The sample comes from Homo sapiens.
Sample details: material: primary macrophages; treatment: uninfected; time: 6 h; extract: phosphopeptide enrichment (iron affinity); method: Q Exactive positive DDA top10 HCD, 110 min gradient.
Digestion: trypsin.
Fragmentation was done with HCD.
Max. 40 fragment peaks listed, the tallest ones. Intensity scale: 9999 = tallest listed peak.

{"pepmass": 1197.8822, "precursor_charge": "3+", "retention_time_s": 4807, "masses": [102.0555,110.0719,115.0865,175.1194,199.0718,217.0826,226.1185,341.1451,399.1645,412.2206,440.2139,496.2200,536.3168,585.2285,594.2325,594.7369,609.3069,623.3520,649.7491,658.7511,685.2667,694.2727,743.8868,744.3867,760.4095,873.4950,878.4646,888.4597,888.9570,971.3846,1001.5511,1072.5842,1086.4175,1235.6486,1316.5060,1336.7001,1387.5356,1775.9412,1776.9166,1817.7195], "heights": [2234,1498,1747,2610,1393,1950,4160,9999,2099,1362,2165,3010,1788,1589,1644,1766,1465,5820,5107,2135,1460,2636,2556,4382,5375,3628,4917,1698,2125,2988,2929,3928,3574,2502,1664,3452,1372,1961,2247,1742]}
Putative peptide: (pyro)-QAEEDRQMDTEAAASEAPQDVTYAQLHSFTLR [probable, 90%]
Calculated mass: 3590.6220 Da; Error: +0.8 ppm; Share of listed intensity explained: 76%; Cleavages seen: 15 of 31; Protein match: Leukocyte immunoglobulin-like receptor subfamily B member 4 (LILRB4, Q8NHJ6); Residues: 390-421; Neutral mass: 3590.625 Da; Stretches of unproven order: Q1-M8, A13-A17, P18-V21, F29-L31
Identified fragments:
imm. E 102.0555
imm. H 110.0719
y(1) 175.1194
internal DT-H2O 199.0718
internal DT 217.0826
internal PQ 226.1185
internal PQD 341.1451
internal PQDV 440.2139
y(4) 536.3168
b(10)-H2O^2 585.2285
b(10)^2 594.2325
b(10)^2 iso1 594.7369
y(5) 623.3520
b(11)-H2O^2 649.7491
b(11)^2 658.7511
b(12)-H2O^2 685.2667
b(12)^2 694.2727
y(6) 760.4095
y(7) 873.4950
y(15)^2 888.4597
y(15)^2 iso1 888.9570
b(8) 971.3846
y(8) 1001.5511
y(9) 1072.5842
b(9) 1086.4175
y(10) 1235.6486
b(11) 1316.5060
y(11) 1336.7001
b(12) 1387.5356